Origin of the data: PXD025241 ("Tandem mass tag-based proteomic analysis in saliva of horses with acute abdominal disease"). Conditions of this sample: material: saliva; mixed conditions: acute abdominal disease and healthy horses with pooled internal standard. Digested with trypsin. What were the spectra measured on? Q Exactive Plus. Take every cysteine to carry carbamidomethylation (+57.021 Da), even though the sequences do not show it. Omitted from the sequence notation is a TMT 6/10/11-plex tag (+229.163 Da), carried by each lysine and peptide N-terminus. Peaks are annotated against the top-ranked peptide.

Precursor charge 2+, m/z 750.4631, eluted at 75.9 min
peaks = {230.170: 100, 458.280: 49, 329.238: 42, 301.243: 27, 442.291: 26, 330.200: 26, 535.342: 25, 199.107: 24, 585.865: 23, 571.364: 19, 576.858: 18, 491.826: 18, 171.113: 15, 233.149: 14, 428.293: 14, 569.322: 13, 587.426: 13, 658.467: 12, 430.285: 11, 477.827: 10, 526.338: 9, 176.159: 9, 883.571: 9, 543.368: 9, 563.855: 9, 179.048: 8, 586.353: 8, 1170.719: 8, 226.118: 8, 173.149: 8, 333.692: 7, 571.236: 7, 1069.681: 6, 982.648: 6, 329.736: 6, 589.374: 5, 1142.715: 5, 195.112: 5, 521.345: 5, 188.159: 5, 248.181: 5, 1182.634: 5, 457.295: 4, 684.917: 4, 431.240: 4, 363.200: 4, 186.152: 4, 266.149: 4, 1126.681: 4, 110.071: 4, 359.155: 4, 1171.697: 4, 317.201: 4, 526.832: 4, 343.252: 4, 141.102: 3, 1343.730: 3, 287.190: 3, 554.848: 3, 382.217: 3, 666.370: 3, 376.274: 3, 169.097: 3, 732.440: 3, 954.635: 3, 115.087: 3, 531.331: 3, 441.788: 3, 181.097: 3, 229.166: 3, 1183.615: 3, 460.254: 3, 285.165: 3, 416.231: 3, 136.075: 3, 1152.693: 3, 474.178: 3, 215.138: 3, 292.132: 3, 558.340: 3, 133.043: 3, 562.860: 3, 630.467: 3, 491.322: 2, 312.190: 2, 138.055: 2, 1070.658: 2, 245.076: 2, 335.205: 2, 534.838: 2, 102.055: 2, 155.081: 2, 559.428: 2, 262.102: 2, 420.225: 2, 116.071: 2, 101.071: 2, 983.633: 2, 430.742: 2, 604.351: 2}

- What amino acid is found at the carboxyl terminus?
  Residue: leucine or isoleucine (L/I).

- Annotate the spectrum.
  {"y2+": 233.149, "y3+": 330.200, "b1+": 587.426, "b2+": 658.467, "b4+": 883.571, "b5+": 982.648, "b5++": 491.826, "b6+": 1069.681, "b6++": 535.342, "b7+": 1170.719, "b7++": 585.865, "b9++": 684.917, "y2-H2O+": 215.138, "y3-H2O+": 312.190, "b6-H2O++": 526.338, "b6-NH3++": 526.832, "b7-H2O+": 1152.693, "b7-H2O++": 576.858, "a1+": 559.428, "a2+": 630.467, "imm Q": 101.071, "whole tag": 230.170}

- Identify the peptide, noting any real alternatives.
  {"KAPQVSTPTL": "high"}

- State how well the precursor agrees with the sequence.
  -0.6 ppm, based on a calculated m/z of 750.4635.